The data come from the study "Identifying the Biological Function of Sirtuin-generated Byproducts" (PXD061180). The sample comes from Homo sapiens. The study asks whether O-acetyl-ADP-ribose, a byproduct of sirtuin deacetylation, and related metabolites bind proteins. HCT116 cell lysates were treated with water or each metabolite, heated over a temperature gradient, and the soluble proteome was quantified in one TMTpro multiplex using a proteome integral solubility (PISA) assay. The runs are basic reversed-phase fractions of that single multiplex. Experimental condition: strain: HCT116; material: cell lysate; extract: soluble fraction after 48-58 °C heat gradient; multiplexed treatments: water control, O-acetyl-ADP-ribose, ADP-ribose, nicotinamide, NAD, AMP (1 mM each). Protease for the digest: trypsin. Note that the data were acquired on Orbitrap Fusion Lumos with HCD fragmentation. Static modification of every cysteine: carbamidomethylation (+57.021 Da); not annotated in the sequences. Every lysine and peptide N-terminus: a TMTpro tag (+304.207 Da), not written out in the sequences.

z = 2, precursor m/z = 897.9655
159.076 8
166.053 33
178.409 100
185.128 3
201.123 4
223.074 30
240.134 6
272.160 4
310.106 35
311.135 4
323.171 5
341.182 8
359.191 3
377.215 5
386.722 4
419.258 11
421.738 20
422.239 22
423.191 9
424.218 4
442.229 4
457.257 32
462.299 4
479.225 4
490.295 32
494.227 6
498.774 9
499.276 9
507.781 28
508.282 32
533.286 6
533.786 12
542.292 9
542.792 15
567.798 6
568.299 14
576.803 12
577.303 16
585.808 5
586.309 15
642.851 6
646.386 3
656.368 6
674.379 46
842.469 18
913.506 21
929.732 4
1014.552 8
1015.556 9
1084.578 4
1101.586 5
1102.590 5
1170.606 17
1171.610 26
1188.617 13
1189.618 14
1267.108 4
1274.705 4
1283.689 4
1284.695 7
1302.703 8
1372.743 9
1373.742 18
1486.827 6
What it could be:
1) NAPSPAATSSIAISGM[Oxidation] - very strong
PTMs: oxidation on M16
Chemical formula: C69[13C]7H128N18[15N]2O27S
Monoisotopic mass: 1793.9154 Da
Mass error: +0.6 ppm
Explained intensity: 44%
Bonds covered: 13 of 15
Protein: L-2-hydroxyglutarate dehydrogenase, mitochondrial (L2HGDH, Q9H9P8)
Organism: Homo sapiens
Measured neutral mass: 1793.916 Da
Stretches of unproven order: P3-S4, P5-A6
Peaks accounted for: 159.076 y2-64 | 166.053 y1 | 185.128 int IA | 201.123 int SI | 223.074 y2 | 240.134 int PAA | 272.160 int SIA | 310.106 y3 | 341.182 int PAAT | 359.191 y4-64 | 419.258 b1 | 423.191 y4 | 424.218 int PSPAA | 462.299 a2 | 490.295 b2 | 494.227 y5 | 646.386 a4 | 656.368 b4-18 | 674.379 b4 | 842.469 b6 | 913.506 b7 | 1014.552 b8 | 1015.556 b8 13C | 1101.586 b9 | 1102.590 b9 13C | 1170.606 b10-18 | 1188.617 b10 | 1189.618 b10 13C | 1283.689 b11-18 | 1372.743 b12